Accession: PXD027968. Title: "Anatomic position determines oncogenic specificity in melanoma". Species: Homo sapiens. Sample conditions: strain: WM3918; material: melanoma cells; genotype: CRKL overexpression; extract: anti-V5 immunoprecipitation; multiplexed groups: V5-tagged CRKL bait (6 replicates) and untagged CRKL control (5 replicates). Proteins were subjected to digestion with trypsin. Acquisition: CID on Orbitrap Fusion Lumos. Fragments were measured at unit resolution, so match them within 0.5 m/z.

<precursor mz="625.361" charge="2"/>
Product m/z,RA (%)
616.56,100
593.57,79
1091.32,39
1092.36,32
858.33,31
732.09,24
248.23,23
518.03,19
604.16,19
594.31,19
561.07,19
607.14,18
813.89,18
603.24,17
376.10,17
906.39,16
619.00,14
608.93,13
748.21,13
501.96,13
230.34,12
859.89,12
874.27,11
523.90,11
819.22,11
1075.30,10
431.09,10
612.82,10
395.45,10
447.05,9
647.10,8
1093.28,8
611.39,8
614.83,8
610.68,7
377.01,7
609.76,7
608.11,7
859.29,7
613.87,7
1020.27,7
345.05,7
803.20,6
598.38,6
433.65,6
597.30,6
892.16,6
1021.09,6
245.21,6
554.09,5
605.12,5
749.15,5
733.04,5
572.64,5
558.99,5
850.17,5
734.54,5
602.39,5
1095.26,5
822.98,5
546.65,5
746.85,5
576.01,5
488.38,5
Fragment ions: 376.10 [y1], 447.05 [y2], 518.03 [y3], 647.10 [y4], 748.21 [y5], 819.22 [y6], 906.39 [y7], 431.09 [b2], 501.96 [b3], 603.24 [b4], 732.09 [b5], 803.20 [b6], 874.27 [b7], 616.56 [parent-H2O(2+)], 733.04 [b5 iso1], 749.15 [y5 iso1]
Peptide call: (+229.16)-NSATEAAK(+229.16)
Conf.: very high
Mods: a TMT 6/10/11-plex tag on the N-terminus and a TMT 6/10/11-plex tag on K8
Theoretical neutral mass: 1248.7080 Da
Share of listed intensity explained: 33%
Backbone bonds with an ion: 7 of 7
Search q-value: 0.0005
Protein: Exosome RNA helicase MTR4 (MTREX, P42285)
Position in protein: 709-716
Organism: Homo sapiens
Observed mass: 1248.707 Da